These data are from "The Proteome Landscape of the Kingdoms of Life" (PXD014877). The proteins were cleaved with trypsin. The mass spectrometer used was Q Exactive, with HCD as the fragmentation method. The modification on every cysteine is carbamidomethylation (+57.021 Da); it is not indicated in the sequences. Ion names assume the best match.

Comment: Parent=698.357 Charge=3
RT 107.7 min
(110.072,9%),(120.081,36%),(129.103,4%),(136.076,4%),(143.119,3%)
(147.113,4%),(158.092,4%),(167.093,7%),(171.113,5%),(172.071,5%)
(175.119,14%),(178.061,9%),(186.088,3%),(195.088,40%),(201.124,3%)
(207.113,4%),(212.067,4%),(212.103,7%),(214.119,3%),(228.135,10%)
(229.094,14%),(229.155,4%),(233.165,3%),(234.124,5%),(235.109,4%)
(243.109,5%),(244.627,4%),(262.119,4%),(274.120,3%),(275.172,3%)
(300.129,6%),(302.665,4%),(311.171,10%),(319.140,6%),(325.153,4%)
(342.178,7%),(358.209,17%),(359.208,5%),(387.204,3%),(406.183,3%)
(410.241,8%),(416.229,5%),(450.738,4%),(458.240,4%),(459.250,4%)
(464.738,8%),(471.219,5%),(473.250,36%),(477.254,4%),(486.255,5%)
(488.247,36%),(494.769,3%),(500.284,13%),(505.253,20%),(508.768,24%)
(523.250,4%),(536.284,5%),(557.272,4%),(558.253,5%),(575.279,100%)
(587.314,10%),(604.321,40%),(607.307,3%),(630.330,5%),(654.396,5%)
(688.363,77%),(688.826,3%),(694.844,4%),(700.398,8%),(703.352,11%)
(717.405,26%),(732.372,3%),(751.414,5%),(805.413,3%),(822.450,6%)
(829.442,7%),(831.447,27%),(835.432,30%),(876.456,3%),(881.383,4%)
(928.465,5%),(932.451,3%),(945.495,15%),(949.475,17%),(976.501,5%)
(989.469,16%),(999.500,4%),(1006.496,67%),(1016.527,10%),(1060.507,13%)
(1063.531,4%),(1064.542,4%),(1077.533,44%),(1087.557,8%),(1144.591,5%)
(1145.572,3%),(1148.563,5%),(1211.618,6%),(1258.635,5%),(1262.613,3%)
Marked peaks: y5 at 575.279; y6 at 688.363; y9 at 1006.496; y10 at 1077.533; b6 at 604.321; b2 at 195.088; b9^2 at 473.250; imm F at 120.081; y4 at 488.247; y7 at 835.432; b8 at 831.447; b7 at 717.405; b10^2 at 508.768; b5 at 505.253; y8 at 949.475; y9-17 at 989.469; b9 at 945.495; int NN at 229.094; y1 at 175.119; y10-17 at 1060.507; b14^2 at 703.352; b10 at 1016.527; int PNV at 311.171; int IN at 228.135; imm H at 110.072; b9-17^2 at 464.738; int PNVV at 410.241; b11 at 1087.557; a2 at 167.093; int INN at 342.178; int PN at 212.103; int GNF at 319.140; int NNA at 300.129; y5-17 at 558.253; b12 at 1144.591; y11 at 1148.563; int NF-28 at 234.124; int AGN at 243.109; b7^2 at 359.208; b8^2 at 416.229; b13 at 1258.635; int GN at 172.071; y4-17 at 471.219; b9-17 at 928.465; y1-17 at 158.092; b6^2 at 302.665; b14-17^2 at 694.844; y5-18 at 557.272; a5 at 477.254; y4^2 at 244.627; int NF at 262.119; b10-17 at 999.500; y12 at 1262.613; b4 at 406.183; y8-17 at 932.451; int NV at 214.119; int IS at 201.124; y13^2 at 688.826; int NA at 186.088
Possible identities:
  GHPNVVINNAAGNFISPSER (confidence 99%)
Molecular formula: C90H141N29O29; Cleavages seen: 15 of 19; From protein: 2,4-dienoyl-CoA reductase [(3E)-enoyl-CoA-producing], mitochondrial (DECR1, A0A8V0YG03); Taxon: Gallus gallus; Precursor neutral mass: 2092.049 Da; Termini: one end was not made by the enzyme; Order not shown by the fragments: G1-H2, P3-N4, P17-E19